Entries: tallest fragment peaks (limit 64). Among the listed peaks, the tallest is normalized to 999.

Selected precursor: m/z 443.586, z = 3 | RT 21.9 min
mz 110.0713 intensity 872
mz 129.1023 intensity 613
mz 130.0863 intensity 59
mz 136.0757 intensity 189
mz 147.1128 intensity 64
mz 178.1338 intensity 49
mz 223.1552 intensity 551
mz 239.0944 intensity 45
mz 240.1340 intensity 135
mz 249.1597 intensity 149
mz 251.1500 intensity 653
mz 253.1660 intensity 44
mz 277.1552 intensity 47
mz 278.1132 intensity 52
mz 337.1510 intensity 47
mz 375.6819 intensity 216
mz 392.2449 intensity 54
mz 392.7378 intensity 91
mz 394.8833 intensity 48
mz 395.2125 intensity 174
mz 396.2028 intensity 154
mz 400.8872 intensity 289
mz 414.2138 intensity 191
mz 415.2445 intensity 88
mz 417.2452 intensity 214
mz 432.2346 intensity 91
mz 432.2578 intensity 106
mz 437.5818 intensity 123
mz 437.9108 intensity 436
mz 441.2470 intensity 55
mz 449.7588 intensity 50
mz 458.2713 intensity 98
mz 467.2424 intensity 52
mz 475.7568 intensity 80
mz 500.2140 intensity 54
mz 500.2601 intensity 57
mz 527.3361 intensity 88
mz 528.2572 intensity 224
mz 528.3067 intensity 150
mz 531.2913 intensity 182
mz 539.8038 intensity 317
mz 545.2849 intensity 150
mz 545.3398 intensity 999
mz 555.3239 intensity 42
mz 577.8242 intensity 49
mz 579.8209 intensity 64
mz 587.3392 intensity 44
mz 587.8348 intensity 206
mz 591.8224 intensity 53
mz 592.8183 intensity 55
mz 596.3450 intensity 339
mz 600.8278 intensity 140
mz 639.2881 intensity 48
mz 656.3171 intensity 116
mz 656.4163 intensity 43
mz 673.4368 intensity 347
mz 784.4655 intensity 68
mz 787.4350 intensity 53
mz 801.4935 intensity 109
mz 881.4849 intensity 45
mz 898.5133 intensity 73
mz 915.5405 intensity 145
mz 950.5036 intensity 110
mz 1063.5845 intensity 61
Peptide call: HLYNQKLREK (99%)
PTMs: none
Formula: C59H97N19O16
Cleavages seen: 8 of 9
Source protein: Fructosamine-3-kinase (FN3K, Q9H479)
Protein's organism: Homo sapiens
Measured neutral mass: 1327.736 Da
Residues whose order the peaks leave open: R8-E9
Labelled peaks: H immonium 110.07, y1-H2O 129.10, y1-NH3 130.09, Y immonium 136.08, y1 147.11, a2 223.16, LY-CO internal 249.16, b2 251.15, LY internal 277.16, YN internal 278.11, y6-H2O++ 392.24, y6-NH3++ 392.74, b3-H2O 396.20, b3 414.21, y3 432.26, parent-H2O+++ 437.58, parent-NH3+++ 437.91, y7-NH3++ 449.76, y7++ 458.27, a4 500.26, b4 528.26, y8-NH3++ 531.29, y8++ 539.80, y4 545.34, y9-H2O++ 587.34, y9-NH3++ 587.83, b9++ 591.82, y9++ 596.35, b5-NH3 639.29, b5 656.32, y5 673.44, y6-NH3 784.47, y6 801.49, y7-NH3 898.51, y7 915.54

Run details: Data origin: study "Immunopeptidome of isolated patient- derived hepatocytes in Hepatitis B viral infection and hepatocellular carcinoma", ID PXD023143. Sample from Homo sapiens. Conditions of this sample: extract: HLA-I bound peptides (immunoprecipitation). Protease digestion: not performed. Precursors were fragmented using HCD; instrument: Orbitrap Fusion Lumos.